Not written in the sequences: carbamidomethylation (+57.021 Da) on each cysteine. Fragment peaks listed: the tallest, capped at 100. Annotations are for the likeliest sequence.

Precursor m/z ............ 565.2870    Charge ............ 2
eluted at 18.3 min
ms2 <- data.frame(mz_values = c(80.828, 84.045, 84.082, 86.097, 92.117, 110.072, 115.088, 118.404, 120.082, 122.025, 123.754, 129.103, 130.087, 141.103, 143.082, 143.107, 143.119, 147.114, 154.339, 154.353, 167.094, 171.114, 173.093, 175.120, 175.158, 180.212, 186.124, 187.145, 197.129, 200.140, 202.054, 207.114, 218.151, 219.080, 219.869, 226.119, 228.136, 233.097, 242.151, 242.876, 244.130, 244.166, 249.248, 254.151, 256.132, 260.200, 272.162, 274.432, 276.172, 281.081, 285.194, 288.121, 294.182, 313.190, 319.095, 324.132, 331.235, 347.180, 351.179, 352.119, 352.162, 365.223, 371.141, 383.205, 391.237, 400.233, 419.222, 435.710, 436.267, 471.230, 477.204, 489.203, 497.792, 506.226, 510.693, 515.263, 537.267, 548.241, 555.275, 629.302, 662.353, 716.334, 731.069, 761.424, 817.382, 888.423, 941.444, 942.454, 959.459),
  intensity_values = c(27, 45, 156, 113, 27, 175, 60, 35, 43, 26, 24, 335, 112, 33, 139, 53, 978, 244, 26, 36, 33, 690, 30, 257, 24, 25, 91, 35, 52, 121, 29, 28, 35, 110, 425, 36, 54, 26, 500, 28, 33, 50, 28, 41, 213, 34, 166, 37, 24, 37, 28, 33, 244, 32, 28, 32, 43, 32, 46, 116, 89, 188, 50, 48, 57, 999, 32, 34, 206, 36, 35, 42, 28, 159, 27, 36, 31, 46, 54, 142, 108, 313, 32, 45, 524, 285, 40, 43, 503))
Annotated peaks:
mz,ion
175.12,y1 +R
400.23,y3 +PQ
515.26,y4 +D
629.30,y5 +N
716.33,y6 +S
817.38,y7 +T
888.42,y8 +A
959.46,y9 +A
171.11,b2 +AV
242.15,b3 +A
313.19,b4 +A
383.21,y3-NH3
435.71,y8-H2O++
941.44,y9-H2O
471.23,y9-H2O++
143.12,a2
285.19,a4
115.09,int(AA-CO)
143.08,int(AA)
173.09,int(AT)
226.12,int(PQ)
244.13,int(AAT)
84.05,imm. Q-NH3
942.45,y9-H2O isotope
Peptide call: AVAATSNDPQR (confidence 0.99)
Modified residues: none
Molecular formula: C45H76N16O18
Backbone bonds with an ion: 8 of 10
From protein: Mitochondrial import receptor subunit TOM22 homolog (mge, Q9VZL1)
Organism: Drosophila melanogaster
Neutral mass: 1128.559 Da

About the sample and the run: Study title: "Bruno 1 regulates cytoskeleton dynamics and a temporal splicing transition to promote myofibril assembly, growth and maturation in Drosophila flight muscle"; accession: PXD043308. Organism of origin: Drosophila melanogaster. The study examines how the CELF family RNA-binding protein Bruno 1 (Bru1) controls myofibril assembly, growth and maturation and a developmental splicing transition in Drosophila indirect flight muscle. Whole-proteome label-free mass spectrometry compared control (w1118) and bru1 mutant (bru1M2) flight muscle at 72 h after puparium formation and in 1-day adults, with 4 biological replicates per genotype, alongside mRNA-Seq. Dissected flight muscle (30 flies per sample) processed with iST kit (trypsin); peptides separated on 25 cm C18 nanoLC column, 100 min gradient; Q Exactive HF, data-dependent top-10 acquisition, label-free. Conditions of this sample: material: flight muscle. Digest: trypsin. MS instrument: Q Exactive HF | fragmentation: HCD.